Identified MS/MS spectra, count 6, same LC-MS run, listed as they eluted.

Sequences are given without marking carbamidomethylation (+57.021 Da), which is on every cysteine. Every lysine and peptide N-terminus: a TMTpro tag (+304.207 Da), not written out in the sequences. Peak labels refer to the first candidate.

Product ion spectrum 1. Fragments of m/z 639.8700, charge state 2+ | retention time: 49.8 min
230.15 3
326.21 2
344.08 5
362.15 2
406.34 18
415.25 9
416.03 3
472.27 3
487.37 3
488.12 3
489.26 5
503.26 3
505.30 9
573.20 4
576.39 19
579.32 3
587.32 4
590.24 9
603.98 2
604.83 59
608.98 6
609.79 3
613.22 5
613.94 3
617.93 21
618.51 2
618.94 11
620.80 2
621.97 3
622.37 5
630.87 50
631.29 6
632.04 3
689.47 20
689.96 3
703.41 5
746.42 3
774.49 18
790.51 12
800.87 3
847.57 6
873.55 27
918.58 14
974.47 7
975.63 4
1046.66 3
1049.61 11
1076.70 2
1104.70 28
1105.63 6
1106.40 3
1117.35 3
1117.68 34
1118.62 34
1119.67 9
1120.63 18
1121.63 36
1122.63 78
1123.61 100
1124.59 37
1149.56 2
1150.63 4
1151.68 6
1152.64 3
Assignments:
y5	489.26
y6	590.24
y7	703.41
y8	774.49
y9	873.55
b1	406.34
b2	505.30
b3	576.39
b4	689.47
b5	790.51
b6	847.57
b7	918.58
b8	975.63
b9	1104.70
y3-NH3	344.08
y4-NH3	415.25
y5-NH3	472.27
y6-NH3	573.20
b2-H2O	487.37
parent-H2O²⁺	630.87
b9 iso1	1105.63
Suggested sequence: TVAITGAGER
Posterior probability: 0.99

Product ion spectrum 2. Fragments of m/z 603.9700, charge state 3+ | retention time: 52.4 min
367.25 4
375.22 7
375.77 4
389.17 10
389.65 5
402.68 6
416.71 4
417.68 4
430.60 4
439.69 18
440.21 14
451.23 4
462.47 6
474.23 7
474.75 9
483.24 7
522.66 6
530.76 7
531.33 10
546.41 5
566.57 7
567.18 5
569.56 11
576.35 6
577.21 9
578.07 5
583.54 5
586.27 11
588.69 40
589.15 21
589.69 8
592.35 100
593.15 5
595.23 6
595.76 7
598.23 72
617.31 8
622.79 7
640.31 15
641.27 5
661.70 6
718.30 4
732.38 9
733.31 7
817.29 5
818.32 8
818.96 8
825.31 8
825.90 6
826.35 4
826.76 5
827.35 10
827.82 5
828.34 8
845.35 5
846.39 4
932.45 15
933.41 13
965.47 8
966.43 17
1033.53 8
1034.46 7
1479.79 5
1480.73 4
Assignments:
y3	375.22
y5	617.31
y6	732.38
y7	845.35
y8	932.45
y9	1033.53
y10²⁺	586.27
b3	640.31
b4²⁺	389.17
b5²⁺	439.69
b6	965.47
b6²⁺	483.24
b10²⁺	718.30
b12²⁺	818.32
y7-H2O	827.35
b6-H2O²⁺	474.23
b7-H2O²⁺	530.76
y10-NH3²⁺ or y10-H2O²⁺	577.21
b8-H2O²⁺ or b8-NH3²⁺	588.69
parent-H2O³⁺	598.23
b3 iso1	641.27
Suggested sequence: GYDHTSIDEIAER
Posterior probability: 0.99

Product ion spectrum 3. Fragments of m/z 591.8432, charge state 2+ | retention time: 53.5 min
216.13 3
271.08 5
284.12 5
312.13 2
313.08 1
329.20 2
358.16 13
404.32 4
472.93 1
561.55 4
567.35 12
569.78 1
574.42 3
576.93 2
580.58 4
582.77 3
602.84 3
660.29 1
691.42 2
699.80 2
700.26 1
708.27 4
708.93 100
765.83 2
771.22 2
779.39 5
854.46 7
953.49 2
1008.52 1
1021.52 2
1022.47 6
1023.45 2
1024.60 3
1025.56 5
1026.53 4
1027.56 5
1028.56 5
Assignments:
y3	329.20
y7	779.39
b1	404.32
b4	691.42
b5	854.46
b7	1008.52
parent-H2O²⁺	582.77
Suggested sequence: VTSVYPGR
Posterior probability: 0.90

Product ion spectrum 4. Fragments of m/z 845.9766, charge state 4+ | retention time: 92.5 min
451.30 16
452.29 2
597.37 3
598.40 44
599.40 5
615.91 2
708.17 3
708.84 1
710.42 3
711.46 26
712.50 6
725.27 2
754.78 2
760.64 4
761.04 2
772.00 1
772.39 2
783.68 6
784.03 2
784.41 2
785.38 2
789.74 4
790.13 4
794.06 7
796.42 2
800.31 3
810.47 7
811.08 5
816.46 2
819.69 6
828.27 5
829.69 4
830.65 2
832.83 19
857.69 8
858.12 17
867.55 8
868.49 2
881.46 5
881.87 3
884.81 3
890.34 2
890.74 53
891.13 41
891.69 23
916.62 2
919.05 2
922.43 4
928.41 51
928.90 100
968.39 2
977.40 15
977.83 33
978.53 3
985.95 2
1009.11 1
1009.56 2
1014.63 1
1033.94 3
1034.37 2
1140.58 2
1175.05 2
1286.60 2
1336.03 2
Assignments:
y1	451.30
y2	598.40
y3	711.46
y4	810.47
y5	867.55
y6	1014.63
b8²⁺	785.38
b19³⁺	858.12
b20³⁺	891.13
b21³⁺	928.90
b22³⁺	977.83
b18-H2O³⁺	832.83
y1 iso1	452.29
y2 iso1	599.40
y3 iso1	712.50
y5 iso1	868.49
Suggested sequence: DKPPWEAHVLPGADGTSFGVLFK
Posterior probability: 0.99

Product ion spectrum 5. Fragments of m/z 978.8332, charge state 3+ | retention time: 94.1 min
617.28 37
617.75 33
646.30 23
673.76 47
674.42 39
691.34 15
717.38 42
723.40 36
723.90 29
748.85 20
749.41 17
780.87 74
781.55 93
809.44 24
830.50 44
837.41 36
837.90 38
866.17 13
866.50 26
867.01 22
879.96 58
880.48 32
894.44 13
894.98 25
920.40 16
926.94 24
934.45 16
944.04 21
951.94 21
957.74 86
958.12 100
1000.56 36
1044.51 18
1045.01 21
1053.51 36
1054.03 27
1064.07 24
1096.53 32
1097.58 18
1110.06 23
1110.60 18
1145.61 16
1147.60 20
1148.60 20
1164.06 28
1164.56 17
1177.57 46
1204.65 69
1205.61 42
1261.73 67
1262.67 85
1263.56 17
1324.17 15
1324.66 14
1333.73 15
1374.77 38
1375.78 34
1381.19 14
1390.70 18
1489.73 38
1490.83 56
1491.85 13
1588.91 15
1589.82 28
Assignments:
y11	1147.60
y12	1204.65
y13	1261.73
y14	1374.77
y15	1489.73
y16	1588.91
y18²⁺	920.40
y23²⁺	1177.57
b4	809.44
b5	866.50
b7	1096.53
b8²⁺	617.28
b9²⁺	673.76
b10²⁺	723.40
b11²⁺	780.87
b12²⁺	837.90
b13²⁺	866.17
b14²⁺	894.44
b18²⁺	1044.51
b23²⁺	1324.17
b24²⁺	1381.19
b7 iso1	1097.58
y12 iso1	1205.61
y14 iso1	1375.78
Suggested sequence: M[Oxidation]ELDGTEHLVDLGGGDGAFVELALR
Posterior probability: 0.99

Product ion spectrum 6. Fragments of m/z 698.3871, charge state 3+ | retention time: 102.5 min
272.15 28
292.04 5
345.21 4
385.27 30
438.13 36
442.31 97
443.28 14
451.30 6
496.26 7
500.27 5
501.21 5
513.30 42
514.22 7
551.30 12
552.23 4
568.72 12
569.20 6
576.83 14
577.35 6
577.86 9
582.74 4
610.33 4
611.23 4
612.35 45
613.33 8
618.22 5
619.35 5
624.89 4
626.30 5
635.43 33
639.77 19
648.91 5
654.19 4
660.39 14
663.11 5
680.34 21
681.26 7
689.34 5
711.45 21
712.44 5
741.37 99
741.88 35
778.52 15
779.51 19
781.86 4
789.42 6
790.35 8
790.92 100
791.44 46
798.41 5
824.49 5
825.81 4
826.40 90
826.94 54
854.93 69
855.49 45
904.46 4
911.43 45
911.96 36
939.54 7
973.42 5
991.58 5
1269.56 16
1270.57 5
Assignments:
y2	272.15
y3	385.27
y4	442.31
y5	513.30
y6	612.35
y7	711.45
y8	824.49
y9	939.54
b3	660.39
b4	789.42
b5	904.46
b6	991.58
b8	1269.56
b8²⁺	635.43
b10²⁺	741.37
b11²⁺	790.92
b12²⁺	826.40
b13²⁺	854.93
b14²⁺	911.43
b6-H2O	973.42
b8-H2O²⁺	626.30
b11-H2O²⁺	781.86
y4 iso1	443.28
y5 iso1	514.22
y6 iso1	613.33
y7 iso1	712.44
b8 iso1	1270.57
Suggested sequence: ELIEDSYDLVVAGLPR
Posterior probability: 0.99

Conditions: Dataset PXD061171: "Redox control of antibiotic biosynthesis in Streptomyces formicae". Origin (species): Streptomyces formicae. Conditions of this sample: material: whole-cell biomass; medium: SFM agar; time: 5 days growth. The protease used was trypsin. Tandem mass spectra were obtained on Orbitrap Eclipse by means of CID fragmentation. MS2 resolution: low (0.5 m/z tolerance).